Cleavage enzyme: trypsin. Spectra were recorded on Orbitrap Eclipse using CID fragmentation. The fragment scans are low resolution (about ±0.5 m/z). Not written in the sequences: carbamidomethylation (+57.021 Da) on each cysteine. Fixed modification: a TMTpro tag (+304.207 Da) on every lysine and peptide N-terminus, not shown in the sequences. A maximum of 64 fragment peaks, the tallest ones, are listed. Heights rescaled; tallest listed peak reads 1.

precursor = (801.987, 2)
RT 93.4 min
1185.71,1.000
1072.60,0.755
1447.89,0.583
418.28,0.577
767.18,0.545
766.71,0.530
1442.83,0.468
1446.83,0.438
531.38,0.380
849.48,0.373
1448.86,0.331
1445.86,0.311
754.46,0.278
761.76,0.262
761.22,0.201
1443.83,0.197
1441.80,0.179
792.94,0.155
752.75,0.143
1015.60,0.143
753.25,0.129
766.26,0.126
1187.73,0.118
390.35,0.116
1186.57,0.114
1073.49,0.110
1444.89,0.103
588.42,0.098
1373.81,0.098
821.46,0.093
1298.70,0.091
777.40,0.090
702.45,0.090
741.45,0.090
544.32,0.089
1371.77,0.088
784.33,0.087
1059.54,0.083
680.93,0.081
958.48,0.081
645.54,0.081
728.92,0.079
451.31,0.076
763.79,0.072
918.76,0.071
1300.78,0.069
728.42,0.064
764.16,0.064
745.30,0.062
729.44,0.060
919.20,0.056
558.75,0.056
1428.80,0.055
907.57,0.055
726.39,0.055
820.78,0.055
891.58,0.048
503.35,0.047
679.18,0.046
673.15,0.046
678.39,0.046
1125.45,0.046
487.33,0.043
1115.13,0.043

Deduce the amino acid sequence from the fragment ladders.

Given a precursor m/z of 801.987 and a charge of 2+, the neutral mass equals 1601.959 Da.

y series read C-terminus first; origin at water plus a proton (19.018):
y? 487.33: +468.31 = residues left unassigned
y? 544.32: +56.99 = G
y? 754.46: +210.14 = possibly L/I + P (order not shown)
y? 958.48: +204.02 = possibly F + G, or G + M(+15.99) (order not shown)
y? 1015.60: +57.12 = G
y? 1072.60: +57.00 = G
y? 1185.71: +113.11 = L/I
The whole peptide (MH+) lies 417.26 above the last y ion, matching L/I with the terminal +304.21

The b series is read from the N-terminus and starts from a proton (1.007):
b1 418.28: +417.27 = L/I with the terminal +304.21
b2 531.38: +113.10 = L/I
b3 588.42: +57.04 = G
b4 645.54: +57.12 = G
b5 702.45: +56.91 = G
b6 849.48: +147.03 = F
b8 1059.54: +210.06 = possibly L/I + P (order not shown)
b? 1187.73: +128.19 = possibly Q, or A + G (order not shown)
b? 1300.78: +113.05 = L/I
b? 1371.77: +70.99 = A
b? 1428.80: +57.03 = G
The whole peptide (MH+ - H2O) lies 156.16 above the last b ion, matching R

From b 1187.73, y 487.33 and the neutral mass: 71.09 = A

Reading, N- to C-terminus: LLGGGF[210.06]GALAGR (unresolved stretches are given as masses). L is written for L/I.

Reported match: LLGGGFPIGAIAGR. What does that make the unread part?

210.06 Da is PI, whose residues add up to 210.137.
Total: 1601.958 Da calculated, 1601.959 Da from the precursor.

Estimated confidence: 99%
Identified fragments:
1185.71: y13
1072.60: y12
418.28: b1
531.38: b2
849.48: b6
754.46: y8
792.94: precursor-18^2+
1015.60: y11
1187.73: b10
390.35: a1
1186.57: y13 13C
1073.49: y12 13C
588.42: b3
821.46: a6
702.45: b5
544.32: y6
1371.77: b12
1059.54: b8
958.48: y10
645.54: b4
451.31: y9^2+
1300.78: b11
1428.80: b13
503.35: a2
487.33: y5